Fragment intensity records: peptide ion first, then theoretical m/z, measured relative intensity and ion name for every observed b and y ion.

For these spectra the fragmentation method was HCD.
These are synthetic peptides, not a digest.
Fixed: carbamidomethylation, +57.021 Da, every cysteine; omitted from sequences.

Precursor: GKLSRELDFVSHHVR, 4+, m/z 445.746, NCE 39
175.119	767	y1+
186.124	251	b2+
206.127	281	y3++
274.187	443	y2+
274.656	333	y4++
299.208	45	b3+
318.172	237	y5++
367.706	63	y6++
411.246	999	y3+
441.241	95	y7++
450.251	66	b8++
494.592	63	y12+++
498.754	17	y8++
523.785	25	b9++
532.286	125	y13+++
548.305	402	y4+
635.337	868	y5+
671.383	30	b6+
734.406	156	y6+
741.384	32	y12++
881.474	36	y7+
899.495	102	b8+
996.501	25	y8+
1046.563	36	b9+

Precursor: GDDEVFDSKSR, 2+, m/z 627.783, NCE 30
173.056	83	b2+
175.119	70	y1+
262.151	69	y2+
288.083	270	b3+
370.190	54	y6++
390.246	38	y3+
417.125	337	b4+
419.725	98	y7++
477.278	286	y4+
484.246	82	y8++
516.194	90	b5+
541.759	173	y9++
592.305	336	y5+
599.273	34	y10++
739.373	999	y6+
778.289	8	b7+
838.442	330	y7+
967.484	63	y8+
1082.511	46	y9+

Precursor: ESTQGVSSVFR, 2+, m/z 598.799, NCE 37
175.119	179	y1+
217.082	57	b2+
318.130	3	b3+
322.187	114	y2+
421.256	74	y3+
508.288	175	y4+
595.320	785	y5+
694.388	232	y6+
751.410	999	y7+
879.468	226	y8+
980.516	80	y9+
1067.548	17	y10+

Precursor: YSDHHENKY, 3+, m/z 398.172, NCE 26
182.081	78	y1+
251.103	27	b2+
310.176	33	y2+
345.664	58	y5++
414.193	238	y6++
424.219	37	y3+
471.707	171	y7++
506.218	339	b8++
515.223	999	y8++
553.262	34	y4+
690.321	111	y5+